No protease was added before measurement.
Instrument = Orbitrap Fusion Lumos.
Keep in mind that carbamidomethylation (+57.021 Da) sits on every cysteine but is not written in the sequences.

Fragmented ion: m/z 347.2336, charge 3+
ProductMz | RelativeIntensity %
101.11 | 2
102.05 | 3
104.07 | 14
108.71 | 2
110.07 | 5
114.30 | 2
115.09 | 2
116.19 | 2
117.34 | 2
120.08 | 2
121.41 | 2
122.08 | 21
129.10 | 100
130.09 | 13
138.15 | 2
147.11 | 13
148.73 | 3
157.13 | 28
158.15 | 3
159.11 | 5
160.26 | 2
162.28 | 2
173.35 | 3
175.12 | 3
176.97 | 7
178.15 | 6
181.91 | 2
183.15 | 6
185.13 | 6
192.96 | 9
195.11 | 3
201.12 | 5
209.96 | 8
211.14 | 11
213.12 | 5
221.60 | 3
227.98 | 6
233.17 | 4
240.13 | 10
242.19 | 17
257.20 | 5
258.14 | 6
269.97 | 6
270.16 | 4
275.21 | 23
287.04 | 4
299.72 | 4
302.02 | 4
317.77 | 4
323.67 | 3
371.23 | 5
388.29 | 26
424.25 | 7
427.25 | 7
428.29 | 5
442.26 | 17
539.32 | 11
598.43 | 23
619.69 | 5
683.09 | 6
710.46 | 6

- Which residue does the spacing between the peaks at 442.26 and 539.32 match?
  Difference 97.06, in line with proline (P) (residue mass 97.05).

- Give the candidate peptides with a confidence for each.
  ALKEPIIKK
Assignment confidence: 99%

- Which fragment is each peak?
  101.11 (immonium K), 102.05 (immonium E), 129.10 (y1-H2O+), 130.09 (y1-NH3+), 147.11 (y1+), 157.13 (a2+), 185.13 (b2+), 213.12 (b4-NH3++), 257.20 (y2-H2O+), 270.16 (b5++), 275.21 (y2+), 299.72 (y5++), 371.23 (internal LKE), 388.29 (y3+), 424.25 (b4-H2O+), 428.29 (y7++), 442.26 (b4+), 539.32 (b5+), 598.43 (y5+)

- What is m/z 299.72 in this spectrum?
  m/z 299.72: y5++, the last 5 residues (PIIKK), charge 2+.

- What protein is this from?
  Methylcrotonoyl-CoA carboxylase beta chain, mitochondrial (MCCC2, Q9HCC0), residues 504 to 512.